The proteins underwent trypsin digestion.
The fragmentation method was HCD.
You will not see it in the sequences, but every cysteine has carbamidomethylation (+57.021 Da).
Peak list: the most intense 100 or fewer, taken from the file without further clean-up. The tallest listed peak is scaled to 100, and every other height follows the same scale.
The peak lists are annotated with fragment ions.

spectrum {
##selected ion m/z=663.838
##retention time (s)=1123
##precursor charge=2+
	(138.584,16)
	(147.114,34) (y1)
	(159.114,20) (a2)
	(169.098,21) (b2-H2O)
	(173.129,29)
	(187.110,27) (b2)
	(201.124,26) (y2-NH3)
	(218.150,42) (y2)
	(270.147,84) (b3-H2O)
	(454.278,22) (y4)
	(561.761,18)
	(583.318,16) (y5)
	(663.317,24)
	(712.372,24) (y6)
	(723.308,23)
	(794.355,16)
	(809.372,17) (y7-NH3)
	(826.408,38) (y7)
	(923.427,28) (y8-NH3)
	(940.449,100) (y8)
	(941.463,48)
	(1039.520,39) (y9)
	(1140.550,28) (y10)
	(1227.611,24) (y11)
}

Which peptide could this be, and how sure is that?
VSTVNNEEHVAK (confidence 99%)

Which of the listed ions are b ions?
b2.

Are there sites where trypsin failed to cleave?
None present.

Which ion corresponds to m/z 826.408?
That peak, m/z 826.408, is y7: the last 7 residues (NEEHVAK), charge 1+.